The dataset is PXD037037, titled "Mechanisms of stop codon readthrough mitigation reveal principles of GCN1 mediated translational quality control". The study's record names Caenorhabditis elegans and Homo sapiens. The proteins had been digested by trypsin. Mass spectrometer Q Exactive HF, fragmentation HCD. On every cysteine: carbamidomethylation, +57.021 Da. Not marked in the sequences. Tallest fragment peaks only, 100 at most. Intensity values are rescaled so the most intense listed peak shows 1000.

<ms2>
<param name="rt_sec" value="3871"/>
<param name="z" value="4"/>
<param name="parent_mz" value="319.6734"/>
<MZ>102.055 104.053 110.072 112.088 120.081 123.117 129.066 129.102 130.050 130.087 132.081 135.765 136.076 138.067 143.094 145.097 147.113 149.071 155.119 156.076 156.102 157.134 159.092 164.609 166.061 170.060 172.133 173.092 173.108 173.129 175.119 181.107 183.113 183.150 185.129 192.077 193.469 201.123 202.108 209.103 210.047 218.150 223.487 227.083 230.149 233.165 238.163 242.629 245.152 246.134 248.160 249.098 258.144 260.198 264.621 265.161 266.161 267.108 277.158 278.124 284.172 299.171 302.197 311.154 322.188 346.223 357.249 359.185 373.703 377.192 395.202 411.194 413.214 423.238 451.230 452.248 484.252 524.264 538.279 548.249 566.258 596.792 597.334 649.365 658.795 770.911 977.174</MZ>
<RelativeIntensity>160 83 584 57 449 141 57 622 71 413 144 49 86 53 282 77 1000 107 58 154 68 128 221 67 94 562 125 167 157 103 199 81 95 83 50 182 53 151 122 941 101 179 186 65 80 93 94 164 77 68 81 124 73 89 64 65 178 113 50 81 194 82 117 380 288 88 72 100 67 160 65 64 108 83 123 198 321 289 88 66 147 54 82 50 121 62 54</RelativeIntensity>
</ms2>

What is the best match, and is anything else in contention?
AHIEDLLAEHK (99%)

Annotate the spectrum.
147.113: y1
284.172: y2
413.214: y3
484.252: y4
242.629: y4²⁺
597.334: y5
299.171: y5²⁺
209.103: b2
322.188: b3
451.230: b4
566.258: b5
377.192: b10³⁺
129.102: y1-H2O
130.087: y1-NH3
266.161: y2-H2O
395.202: y3-H2O
548.249: b5-H2O
181.107: a2
423.238: a4
102.055: E immonium
110.072: H immonium